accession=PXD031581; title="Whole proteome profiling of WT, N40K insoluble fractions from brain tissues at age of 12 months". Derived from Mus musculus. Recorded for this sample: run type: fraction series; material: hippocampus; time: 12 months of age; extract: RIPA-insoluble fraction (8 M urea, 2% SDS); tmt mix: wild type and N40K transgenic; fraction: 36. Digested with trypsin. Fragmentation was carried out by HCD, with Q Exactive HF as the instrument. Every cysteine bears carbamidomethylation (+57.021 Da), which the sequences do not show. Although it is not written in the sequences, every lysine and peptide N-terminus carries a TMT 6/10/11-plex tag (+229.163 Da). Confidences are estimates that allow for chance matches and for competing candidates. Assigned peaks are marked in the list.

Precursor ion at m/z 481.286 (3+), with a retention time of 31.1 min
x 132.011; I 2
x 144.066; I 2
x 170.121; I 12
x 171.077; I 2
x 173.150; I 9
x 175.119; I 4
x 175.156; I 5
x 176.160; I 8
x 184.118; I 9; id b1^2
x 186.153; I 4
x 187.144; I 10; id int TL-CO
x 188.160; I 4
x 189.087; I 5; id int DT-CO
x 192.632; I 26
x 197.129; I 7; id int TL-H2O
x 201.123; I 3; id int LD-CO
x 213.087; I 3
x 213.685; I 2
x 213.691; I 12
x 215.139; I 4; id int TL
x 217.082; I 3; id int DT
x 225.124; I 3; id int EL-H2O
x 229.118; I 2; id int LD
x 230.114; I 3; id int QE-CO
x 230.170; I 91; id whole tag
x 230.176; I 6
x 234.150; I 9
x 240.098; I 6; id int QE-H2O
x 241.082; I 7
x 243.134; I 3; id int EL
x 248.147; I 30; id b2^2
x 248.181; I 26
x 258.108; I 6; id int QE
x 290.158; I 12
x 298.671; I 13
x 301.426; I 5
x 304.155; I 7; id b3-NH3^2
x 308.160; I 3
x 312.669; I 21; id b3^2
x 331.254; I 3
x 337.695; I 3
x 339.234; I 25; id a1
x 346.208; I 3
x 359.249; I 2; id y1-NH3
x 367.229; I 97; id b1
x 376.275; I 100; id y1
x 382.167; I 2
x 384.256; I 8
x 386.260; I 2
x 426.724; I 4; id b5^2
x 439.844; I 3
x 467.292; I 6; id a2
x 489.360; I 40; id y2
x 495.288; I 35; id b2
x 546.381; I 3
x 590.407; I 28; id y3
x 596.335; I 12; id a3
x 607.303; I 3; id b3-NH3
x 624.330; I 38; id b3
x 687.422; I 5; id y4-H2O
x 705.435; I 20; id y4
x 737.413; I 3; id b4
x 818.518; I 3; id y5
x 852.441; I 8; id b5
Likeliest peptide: HQELDTLK
P(correct): 99%
Other candidates: n/a
Mods: only the fixed ones; Elemental formula: C58[13C]8H110N14[15N]2O19; Matched intensity: 76%; Backbone bonds with an ion: 7 of 7; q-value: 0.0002; Protein match: Vacuolar protein sorting-associated protein 16 homolog (Vps16, Q920Q4); Organism: Mus musculus; Neutral mass: 1440.836 Da; Residues the ladder does not order: none